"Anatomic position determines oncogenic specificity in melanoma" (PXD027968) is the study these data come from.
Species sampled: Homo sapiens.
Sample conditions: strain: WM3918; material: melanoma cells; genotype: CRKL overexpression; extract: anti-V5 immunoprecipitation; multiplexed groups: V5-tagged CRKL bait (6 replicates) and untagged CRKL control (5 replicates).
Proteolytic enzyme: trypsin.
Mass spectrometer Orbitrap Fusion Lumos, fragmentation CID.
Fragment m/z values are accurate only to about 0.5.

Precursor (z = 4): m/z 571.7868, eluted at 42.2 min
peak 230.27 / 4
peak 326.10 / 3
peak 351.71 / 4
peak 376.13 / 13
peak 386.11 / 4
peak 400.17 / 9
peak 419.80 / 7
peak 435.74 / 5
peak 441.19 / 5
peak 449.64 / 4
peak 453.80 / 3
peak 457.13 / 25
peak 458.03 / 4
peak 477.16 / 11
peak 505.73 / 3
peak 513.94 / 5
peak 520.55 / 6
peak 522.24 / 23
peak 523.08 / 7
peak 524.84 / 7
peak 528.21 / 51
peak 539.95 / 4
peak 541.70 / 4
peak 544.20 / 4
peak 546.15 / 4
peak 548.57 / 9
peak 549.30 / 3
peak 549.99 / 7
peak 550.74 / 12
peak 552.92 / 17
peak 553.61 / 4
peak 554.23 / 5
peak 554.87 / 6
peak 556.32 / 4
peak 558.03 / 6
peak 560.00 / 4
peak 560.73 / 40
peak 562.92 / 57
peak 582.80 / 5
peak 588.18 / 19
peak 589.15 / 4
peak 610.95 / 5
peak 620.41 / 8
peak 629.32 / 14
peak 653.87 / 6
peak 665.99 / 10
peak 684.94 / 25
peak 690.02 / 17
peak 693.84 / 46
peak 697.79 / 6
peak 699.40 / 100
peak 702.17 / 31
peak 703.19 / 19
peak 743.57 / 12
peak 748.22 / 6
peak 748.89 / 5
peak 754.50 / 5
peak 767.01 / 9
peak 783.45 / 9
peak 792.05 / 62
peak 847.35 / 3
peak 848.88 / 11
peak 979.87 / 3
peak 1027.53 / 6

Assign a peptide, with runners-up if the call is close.
1) (tmt)-GVAMNPVEHPFGGGNHQHIG - 99%

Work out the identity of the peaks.
y(3) 326.10 | b(2) 386.11 | b(6)^2+ 400.17 | b(3) 457.13 | b(3) 13C 458.03 | y(15)^3+ 528.21 | y(11)^2+ 560.73 | b(4) 588.18 | b(4) 13C 589.15 | y(12)^2+ 629.32 | y(13)^2+ 693.84 | b(18)^3+ 699.40 | b(5) 702.17 | y(14)^2+ 743.57 | y(15)^2+ 792.05 | b(15)^2+ 847.35 | y(16)^2+ 848.88 | b(17)^2+ 979.87 | b(8) 1027.53

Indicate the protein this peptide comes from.
Large ribosomal subunit protein uL2 (RPL8, P62917), residues 201 to 220.

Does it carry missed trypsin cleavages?
Count: 0.

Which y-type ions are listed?
y3, y11, y12, y13, y14, y15 and y16.

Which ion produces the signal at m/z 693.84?
That's y(13)^2+ at m/z 693.84, in other words the last 13 residues (EHPFGGGNHQHIG), charge 2+.